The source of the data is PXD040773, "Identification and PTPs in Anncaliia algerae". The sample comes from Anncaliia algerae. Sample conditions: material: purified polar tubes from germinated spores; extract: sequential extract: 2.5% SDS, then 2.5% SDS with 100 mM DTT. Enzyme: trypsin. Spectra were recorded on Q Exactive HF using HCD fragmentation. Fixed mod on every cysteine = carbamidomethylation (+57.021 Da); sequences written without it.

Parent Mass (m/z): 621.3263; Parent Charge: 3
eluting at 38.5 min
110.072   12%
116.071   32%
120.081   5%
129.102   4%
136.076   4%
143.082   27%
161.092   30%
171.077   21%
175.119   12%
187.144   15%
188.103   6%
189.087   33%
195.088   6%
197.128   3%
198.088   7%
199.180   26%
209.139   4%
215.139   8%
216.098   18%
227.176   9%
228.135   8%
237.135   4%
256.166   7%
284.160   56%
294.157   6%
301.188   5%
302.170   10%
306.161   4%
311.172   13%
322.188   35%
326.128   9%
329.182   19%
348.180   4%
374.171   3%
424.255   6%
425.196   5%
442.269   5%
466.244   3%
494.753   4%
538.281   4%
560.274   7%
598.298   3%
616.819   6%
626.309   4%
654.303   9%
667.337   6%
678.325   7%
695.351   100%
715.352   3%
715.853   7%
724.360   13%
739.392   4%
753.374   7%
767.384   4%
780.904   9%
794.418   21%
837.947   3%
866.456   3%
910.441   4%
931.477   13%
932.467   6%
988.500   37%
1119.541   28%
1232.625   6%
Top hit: STLINTLMGHVPFEFR [very high]
Mods: none; Chemical formula: C85H132N22O23S; Monoisotopic mass: 1860.9556 Da; Matched intensity: 81%; Bond coverage: 13 of 15; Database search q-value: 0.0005; Observed mass: 1860.957 Da; Residues whose order the peaks leave open: S1-T2, F13-E14
Peaks accounted for:
- y1+, 175.119
- y2+, 322.188
- y4+, 598.298
- y5+, 695.351
- y5++, 348.180
- y6+, 794.418
- y7++, 466.244
- y8+, 988.500
- y8++, 494.753
- y9+, 1119.541
- y9++, 560.274
- y10+, 1232.625
- y10++, 616.819
- y11++, 667.337
- y12++, 724.360
- y13++, 780.904
- b2+, 189.087
- b3+, 302.170
- y5-NH3+, 678.325
- y12-H2O++, 715.352
- y12-NH3++, 715.853
- b2-H2O+, 171.077
- b3-H2O+, 284.160
- a2+, 161.092
- TL-CO internal, 187.144
- NT-CO internal, 188.103
- GH internal, 195.088
- VP internal, 197.128
- NT-H2O internal, 198.088
- LI-CO internal, 199.180
- HV-CO internal, 209.139
- TL internal, 215.139
- NT internal, 216.098
- LI internal, 227.176
- IN internal, 228.135
- HV internal, 237.135
- GHV internal, 294.157
- INT-H2O internal, 311.172
- MGH internal, 326.128
- INT internal, 329.182
- PFE internal, 374.171
- MGHV internal, 425.196
- TLIN internal, 442.269
- imm H, 110.072
- imm F, 120.081